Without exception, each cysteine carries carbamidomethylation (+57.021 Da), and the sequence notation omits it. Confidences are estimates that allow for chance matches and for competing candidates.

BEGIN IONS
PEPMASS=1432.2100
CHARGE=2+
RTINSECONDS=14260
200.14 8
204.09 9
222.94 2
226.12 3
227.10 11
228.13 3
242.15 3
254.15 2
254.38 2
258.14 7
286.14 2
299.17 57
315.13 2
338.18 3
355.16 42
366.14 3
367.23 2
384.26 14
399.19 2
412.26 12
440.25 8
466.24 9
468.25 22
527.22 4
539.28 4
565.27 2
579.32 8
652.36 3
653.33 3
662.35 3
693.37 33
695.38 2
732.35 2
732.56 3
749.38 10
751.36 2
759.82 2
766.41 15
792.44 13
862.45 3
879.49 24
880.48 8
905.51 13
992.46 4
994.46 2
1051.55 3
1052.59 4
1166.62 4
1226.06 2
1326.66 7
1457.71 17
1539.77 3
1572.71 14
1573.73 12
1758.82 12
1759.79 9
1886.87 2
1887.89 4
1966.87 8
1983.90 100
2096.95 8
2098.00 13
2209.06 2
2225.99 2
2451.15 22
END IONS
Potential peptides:
1. ALNIPEQLPQWDMCNFLVNLQYR as its M+1 isotope - 90%
PTMs: only the fixed ones; Formula: C129H196N34O36S2; Monoisotopic mass: 2861.3993 Da; Protein's organism: Homo sapiens; Measured neutral mass: 2862.405 Da (M+1 peak)
Labelled peaks: LN-CO internal = 200.14, PQ internal = 226.12, PE internal = 227.10, LN internal = 228.13, QL internal = 242.15, b3 = 299.17, y2 = 338.18, PEQ internal = 355.16, a4 = 384.26, b4 = 412.26, y3 = 466.24, IPEQ internal = 468.25, y4 = 579.32, y5 = 693.37, b7-NH3 = 749.38, b7 = 766.41, y6 = 792.44, b8 = 879.49, y7 = 905.51, y15++ = 992.46, y8 = 1052.59, y9 = 1166.62, y19++ = 1226.06, y10 = 1326.66, y11 = 1457.71, y12 = 1572.71, y13 = 1758.82, y14 = 1886.87, y15-NH3 = 1966.87, y15 = 1983.90, y19 = 2451.15

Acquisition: Taxonomy: Homo sapiens. Sample details: strain: OVISE; material: cultured cells; genotype: ARID1A mutant with tet-inducible wild-type ARID1A; treatment: doxycycline (ARID1A induction); dose: 1 µg/ml; time: 96 h; medium: RPMI 1640 with 10% fetal calf serum. The protein sample was treated with trypsin for digestion. Precursors were fragmented using HCD.